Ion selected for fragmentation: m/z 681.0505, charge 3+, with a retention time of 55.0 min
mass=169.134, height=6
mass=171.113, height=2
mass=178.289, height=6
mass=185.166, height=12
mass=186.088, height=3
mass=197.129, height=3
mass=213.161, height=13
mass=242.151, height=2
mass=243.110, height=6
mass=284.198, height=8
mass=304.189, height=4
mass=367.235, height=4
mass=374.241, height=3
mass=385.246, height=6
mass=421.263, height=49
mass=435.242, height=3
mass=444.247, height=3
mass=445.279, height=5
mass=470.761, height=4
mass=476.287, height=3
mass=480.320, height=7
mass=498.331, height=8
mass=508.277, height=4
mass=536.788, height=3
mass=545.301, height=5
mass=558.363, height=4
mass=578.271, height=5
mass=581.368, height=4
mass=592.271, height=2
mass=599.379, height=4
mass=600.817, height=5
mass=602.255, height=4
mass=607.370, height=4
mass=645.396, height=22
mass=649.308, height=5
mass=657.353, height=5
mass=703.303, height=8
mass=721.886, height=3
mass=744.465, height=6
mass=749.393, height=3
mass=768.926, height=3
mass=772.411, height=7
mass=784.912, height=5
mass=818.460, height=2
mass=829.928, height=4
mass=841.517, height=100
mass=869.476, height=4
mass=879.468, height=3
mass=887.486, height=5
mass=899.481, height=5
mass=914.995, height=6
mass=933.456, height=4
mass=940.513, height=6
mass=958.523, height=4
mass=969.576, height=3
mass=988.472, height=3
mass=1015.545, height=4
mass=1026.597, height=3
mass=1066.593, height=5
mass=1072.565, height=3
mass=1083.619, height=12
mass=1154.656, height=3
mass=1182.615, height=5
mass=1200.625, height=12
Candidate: IVATITSNSAGGQPVSLANLK 0.99
Theoretical neutral mass: 2040.1215 Da | Intensity explained: 78% | Cleavages seen: 15 of 20 | Protein: Tryptophanase (tnaA, Q8XB34) | Cleavage: one end was not made by the enzyme | Residues the ladder does not order: I1-V2, S7-S9, N19-K21
Peak labels: internal PV-CO at 169.134 | internal VA at 171.113 | a2 at 185.166 | internal GQ at 186.088 | internal PV at 197.129 | b2 at 213.161 | internal GGQ at 243.110 | b3 at 284.198 | b4-H2O at 367.235 | y3 at 374.241 | b4 at 385.246 | y8 2+ at 421.263 | y4 at 445.279 | y9-H2O 2+ at 476.287 | b5-H2O at 480.320 | b5 at 498.331 | y5 at 558.363 | b6-H2O at 581.368 | b6 at 599.379 | y6 at 645.396 | y15 2+ at 721.886 | y7 at 744.465 | y16 2+ at 772.411 | y8 at 841.517 | b9-H2O at 869.476 | b9 at 887.486 | y19 2+ at 914.995 | b10-H2O at 940.513 | b10 at 958.523 | y9 at 969.576 | b11 at 1015.545 | y10 at 1026.597 | y11-NH3 at 1066.593 | b12 at 1072.565 | y11 at 1083.619 | y12 at 1154.656 | b13-H2O at 1182.615 | b13 at 1200.625

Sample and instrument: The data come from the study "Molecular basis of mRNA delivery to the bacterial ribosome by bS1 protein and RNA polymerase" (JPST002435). The sample analysed here came from Escherichia coli. Conditions of this sample: fraction: peptide SEC fraction 8. Cleavage enzyme: trypsin. Fragmentation: HCD; instrument: Orbitrap Fusion Lumos.